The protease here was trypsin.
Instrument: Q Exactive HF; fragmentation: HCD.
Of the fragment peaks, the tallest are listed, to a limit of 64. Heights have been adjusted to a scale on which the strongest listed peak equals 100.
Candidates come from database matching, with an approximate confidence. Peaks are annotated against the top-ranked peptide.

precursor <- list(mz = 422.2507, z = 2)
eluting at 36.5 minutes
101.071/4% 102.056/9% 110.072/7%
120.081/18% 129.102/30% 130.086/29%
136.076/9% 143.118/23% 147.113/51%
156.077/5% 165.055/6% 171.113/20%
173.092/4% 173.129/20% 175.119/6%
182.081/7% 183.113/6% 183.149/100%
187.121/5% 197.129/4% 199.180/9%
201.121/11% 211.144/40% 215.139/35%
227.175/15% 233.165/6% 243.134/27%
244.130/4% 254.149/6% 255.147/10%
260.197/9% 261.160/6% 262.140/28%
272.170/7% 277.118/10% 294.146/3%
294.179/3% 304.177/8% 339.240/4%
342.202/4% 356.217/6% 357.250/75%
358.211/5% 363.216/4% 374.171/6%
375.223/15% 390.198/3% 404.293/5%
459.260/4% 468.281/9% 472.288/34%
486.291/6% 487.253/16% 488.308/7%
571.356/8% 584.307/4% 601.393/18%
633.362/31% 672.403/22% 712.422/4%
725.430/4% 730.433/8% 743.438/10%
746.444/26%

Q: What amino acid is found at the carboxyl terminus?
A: Lysine, i.e. K.

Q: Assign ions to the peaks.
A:
  102.056 immonium E
  120.081 immonium F
  129.102 y1-H2O
  130.086 y1-NH3
  147.113 y1
  183.149 a2
  211.144 b2
  233.165 internal-LF-CO
  260.197 y2
  261.160 internal-LF
  277.118 internal-FE
  339.240 y3-H2O
  357.250 y3
  358.211 b3
  374.171 internal-FEP
  459.260 a4
  468.281 y4-H2O
  486.291 y4
  487.253 b4
  584.307 b5
  633.362 y5
  746.444 y6

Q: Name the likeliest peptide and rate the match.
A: PLFEPLK - very strong, 99%

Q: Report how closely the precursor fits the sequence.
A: theoretical_mz=422.2524; error=-4.0 ppm.

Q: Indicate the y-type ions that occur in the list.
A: y1, y2, y3, y4, y5 and y6.